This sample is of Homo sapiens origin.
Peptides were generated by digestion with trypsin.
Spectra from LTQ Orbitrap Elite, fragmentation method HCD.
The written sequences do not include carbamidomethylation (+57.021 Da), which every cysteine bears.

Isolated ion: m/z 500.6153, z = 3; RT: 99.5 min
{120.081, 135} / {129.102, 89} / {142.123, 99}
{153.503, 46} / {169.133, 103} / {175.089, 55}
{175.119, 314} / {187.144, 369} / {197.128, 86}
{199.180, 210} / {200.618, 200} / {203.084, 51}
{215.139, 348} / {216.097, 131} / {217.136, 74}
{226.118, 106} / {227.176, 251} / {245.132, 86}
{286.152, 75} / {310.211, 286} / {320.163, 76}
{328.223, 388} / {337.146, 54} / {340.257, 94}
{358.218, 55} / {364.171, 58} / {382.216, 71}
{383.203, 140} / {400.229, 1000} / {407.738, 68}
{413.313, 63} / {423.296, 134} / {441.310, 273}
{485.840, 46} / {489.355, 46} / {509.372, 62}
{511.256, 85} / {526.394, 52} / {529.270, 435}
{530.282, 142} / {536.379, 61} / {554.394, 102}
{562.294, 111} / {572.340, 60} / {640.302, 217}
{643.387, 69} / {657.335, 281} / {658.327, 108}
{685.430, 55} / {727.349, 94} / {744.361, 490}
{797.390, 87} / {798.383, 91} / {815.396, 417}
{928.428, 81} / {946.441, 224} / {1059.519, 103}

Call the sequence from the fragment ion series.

The neutral mass is 1498.824 Da for the 3+ precursor at m/z 500.6153.

Beginning at water plus a proton (19.018), read the y ions from the C-terminus:
y1 175.119: +156.101 = R
y3 400.229: +225.110 = perhaps P + Q (order unknown)
y4 529.270: +129.041 = E
y5 657.335: +128.065 = Q
y6 744.361: +87.026 = S
y7 815.396: +71.035 = A
y8 946.441: +131.045 = M
y9 1059.519: +113.078 = L/I
Remainder from the last y ion to MH+: 440.31 = an unresolved gap

b series, N-terminal end first, starting from the mass of a proton (1.007):
b2 215.139: +214.132 = perhaps L/I + T (order unknown)
b3 328.223: +113.084 = L/I
b4 441.310: +113.087 = L/I
b5 554.394: +113.084 = L/I
b6 685.430: +131.036 = M

The steps fix {214.132}LLLMASQE{225.110}R, where a mass stands for residues that they leave open. L is written for L/I.

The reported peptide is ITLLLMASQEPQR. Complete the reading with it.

- IT: calculated 214.132, observed 214.132
- PQ: calculated 225.111, observed 225.110
The whole peptide comes to 1498.818 Da, against 1498.824 measured.

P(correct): 99%
Peaks accounted for: 175.089 [internal MA-CO] | 175.119 [y1] | 187.144 [a2] | 197.128 [b2-H2O] | 199.180 [internal LL-CO] | 200.618 [y3²⁺] | 203.084 [internal MA] | 215.139 [b2] | 216.097 [internal SQ] | 217.136 [internal LM-CO] | 226.118 [internal PQ] | 227.176 [internal LL] | 245.132 [internal LM] | 286.152 [y2-NH3] | 310.211 [b3-H2O] | 320.163 [y5-H2O²⁺] | 328.223 [b3] | 340.257 [internal LLL] | 358.218 [internal LLM] | 364.171 [y6-NH3²⁺] | 383.203 [y3-NH3] | 400.229 [y3] | 413.313 [a4] | 423.296 [b4-H2O] | 441.310 [b4] | 511.256 [y4-H2O] | 526.394 [a5] | 529.270 [y4] | 536.379 [b5-H2O] | 554.394 [b5] | 640.302 [y5-NH3] | 657.335 [y5] | 685.430 [b6] | 744.361 [y6] | 797.390 [y7-H2O] | 798.383 [y7-NH3] | 815.396 [y7] | 928.428 [y8-H2O] | 946.441 [y8] | 1059.519 [y9]